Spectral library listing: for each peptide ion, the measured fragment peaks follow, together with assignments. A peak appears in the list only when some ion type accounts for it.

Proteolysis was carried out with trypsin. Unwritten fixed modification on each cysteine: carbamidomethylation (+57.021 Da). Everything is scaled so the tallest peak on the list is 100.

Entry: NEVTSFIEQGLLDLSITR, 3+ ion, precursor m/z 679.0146
86.093 60 imm(L/I)
244.093 9 b2
476.283 36 y4
531.237 9 b5
660.311 12 b6-H2O
704.403 56 y6
773.378 27 b7-H2O
791.384 22 b7
817.485 100 y7
930.559 35 y8
987.572 90 y9
1048.482 10 b9
1098.604 23 y10-NH3
1105.516 29 b10
1115.652 35 y10
1226.667 11 y11-H2O
1244.691 13 y11
Confidence in the match: 99%

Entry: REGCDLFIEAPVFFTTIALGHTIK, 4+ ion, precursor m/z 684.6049
86.096 7 imm(L/I)
344.192 9 int(PVF)
498.297 8 y4
503.192 6 b4
555.315 22 y5
601.187 6 b5-NH3
618.228 65 b5
668.413 13 y6
731.300 44 b6
739.456 18 y7
772.938 18 y14^2
852.529 11 y8
863.978 7 y16-H2O^2
872.985 12 y16^2
878.371 100 b7
929.518 7 y17^2
953.564 7 y9
991.479 7 b8
1054.614 23 y10
1201.673 12 y11
1330.743 8 y12-H2O
1348.735 6 y12
1727.912 6 y16-NH3
Confidence in the match: 99%

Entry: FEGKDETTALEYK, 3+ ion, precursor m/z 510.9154
136.077 19 imm(Y)
147.115 43 y1
249.127 61 a2
277.117 20 b2
310.179 100 y2
421.209 43 y3-H2O
430.191 20 int(EGKD)
439.218 14 y3
552.313 22 y4
623.345 36 y5
724.375 19 y6
825.434 14 y7
1069.506 14 y9
Confidence in the match: 99%